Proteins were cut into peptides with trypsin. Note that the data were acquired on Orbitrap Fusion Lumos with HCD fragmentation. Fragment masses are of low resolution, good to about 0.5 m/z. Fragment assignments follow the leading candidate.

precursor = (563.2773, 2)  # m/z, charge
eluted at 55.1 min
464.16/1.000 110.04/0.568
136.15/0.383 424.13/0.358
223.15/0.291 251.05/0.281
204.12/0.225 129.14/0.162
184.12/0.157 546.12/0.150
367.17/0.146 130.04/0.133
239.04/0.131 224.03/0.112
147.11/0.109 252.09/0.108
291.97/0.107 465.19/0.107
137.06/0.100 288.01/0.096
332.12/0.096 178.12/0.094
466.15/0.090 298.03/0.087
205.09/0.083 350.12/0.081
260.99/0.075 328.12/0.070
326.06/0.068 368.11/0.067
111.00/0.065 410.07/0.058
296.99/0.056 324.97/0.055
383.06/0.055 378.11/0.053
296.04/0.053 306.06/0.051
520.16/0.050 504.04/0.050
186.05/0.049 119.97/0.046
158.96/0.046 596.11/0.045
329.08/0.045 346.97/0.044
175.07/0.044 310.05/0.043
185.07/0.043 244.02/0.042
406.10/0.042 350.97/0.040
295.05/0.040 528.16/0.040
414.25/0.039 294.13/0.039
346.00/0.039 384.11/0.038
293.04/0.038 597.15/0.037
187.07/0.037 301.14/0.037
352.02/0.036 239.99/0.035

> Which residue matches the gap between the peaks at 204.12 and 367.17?
The peaks are 163.05 apart, matching tyrosine (Y) with residue mass 163.06.

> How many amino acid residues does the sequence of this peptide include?
Residue count: 9.

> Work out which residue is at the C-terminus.
Lysine, i.e. K.

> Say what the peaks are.
136.15 immonium Y
223.15 a2
251.05 b2
204.12 y2
129.14 y1-H2O
367.17 y3
147.11 y1
332.12 b3-H2O
350.12 b3 or y3-NH3
186.05 y2-H2O

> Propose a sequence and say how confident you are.
* HLVDMYYGK (prob. 99%)

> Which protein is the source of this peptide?
Putative Gp5 baseplate hub subunit and tail lysozyme (ORF207, F1D1N1, Vibrio phage), residues 64 to 72.

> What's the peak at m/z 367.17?
The peak at m/z 367.17 is y3: the last 3 residues (YGK), charge 1+.